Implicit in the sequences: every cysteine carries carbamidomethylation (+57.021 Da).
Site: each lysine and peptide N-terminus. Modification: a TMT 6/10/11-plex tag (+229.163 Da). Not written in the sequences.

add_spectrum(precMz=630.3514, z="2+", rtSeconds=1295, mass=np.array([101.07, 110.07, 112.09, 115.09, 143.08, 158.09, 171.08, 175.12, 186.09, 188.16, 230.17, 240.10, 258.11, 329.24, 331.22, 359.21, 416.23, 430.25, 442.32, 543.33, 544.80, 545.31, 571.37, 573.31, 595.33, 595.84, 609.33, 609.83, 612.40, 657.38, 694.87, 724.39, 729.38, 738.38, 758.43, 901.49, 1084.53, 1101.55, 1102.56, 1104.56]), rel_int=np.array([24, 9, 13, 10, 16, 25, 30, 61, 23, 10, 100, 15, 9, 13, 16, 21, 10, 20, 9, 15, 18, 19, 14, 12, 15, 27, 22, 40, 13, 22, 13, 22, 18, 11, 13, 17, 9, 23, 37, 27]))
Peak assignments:
- 175.12: y1 +R
- 901.49: y9
- 359.21: b1 +E
- 430.25: b2 +A
- 543.33: b3 +L
- 657.38: b4 +N
- 758.43: b5 +T
- 158.09: y1-NH3
- 331.22: a1
- 101.07: immonium Q
- 112.09: immonium R-NH3
- 230.17: intact tag
Ranking:
  EALNTAQGAR (0.99)
PTMs: only the fixed ones; Theoretical neutral mass: 1258.6833 Da; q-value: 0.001; From protein: Transmembrane protein 65 (Tmem65, Q4VAE3); Location: 58-67; Organism: Mus musculus; Cleavage: one end was not made by the enzyme; Residues whose order the peaks leave open: A6-A9

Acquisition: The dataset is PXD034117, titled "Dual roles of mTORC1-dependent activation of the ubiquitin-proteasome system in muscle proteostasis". The sample was prepared from Mus musculus. Sample details: material: skeletal muscle. For digestion, trypsin was used. MS/MS acquired on Q Exactive HF.